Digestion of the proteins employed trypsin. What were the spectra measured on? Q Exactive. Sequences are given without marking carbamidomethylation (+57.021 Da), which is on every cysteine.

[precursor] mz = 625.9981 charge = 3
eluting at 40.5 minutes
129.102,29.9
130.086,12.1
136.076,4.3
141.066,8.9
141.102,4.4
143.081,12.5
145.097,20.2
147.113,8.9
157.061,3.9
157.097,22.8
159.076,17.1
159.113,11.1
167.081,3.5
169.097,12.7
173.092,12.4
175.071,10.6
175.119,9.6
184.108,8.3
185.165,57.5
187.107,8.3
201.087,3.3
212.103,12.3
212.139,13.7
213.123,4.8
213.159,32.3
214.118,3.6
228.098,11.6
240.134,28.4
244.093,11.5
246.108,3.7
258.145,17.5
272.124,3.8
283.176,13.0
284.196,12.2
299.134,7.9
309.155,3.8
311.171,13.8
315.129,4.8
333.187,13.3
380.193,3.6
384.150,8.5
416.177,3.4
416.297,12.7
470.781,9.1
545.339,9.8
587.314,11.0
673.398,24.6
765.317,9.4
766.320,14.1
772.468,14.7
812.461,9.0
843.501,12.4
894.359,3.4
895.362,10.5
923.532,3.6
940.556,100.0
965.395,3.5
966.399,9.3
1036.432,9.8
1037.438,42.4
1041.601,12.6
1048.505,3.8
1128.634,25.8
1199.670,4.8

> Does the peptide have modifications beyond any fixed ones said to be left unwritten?
Nope.

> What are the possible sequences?
VGTASSSSASTPAVQELRK
Confidence: confident

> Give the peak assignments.
  129.102 a2
  130.086 y1-NH3
  141.066 int. GT-H2O
  141.102 int. PA-CO
  145.097 int. TA-CO
  147.113 y1
  157.061 int. SS-H2O
  157.097 b2
  159.076 int. GT
  169.097 int. PA
  173.092 int. TA
  175.071 int. SS
  228.098 int. ASS-H2O
  240.134 b3-H2O
  246.108 int. ASS
  258.145 b3
  311.171 b4-H2O
  416.297 y3
  470.781 y8²⁺
  545.339 y4
  673.398 y5
  772.468 y6
  843.501 y7
  923.532 y8-NH3
  940.556 y8
  1041.601 y9
  1128.634 y10
  1199.670 y11

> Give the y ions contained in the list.
y1, y3, y4, y5, y6, y7, y8, y9, y10 and y11.

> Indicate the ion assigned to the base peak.
m/z 940.556 corresponds to y8, i.e. the last 8 residues (PAVQELRK), charge 1+.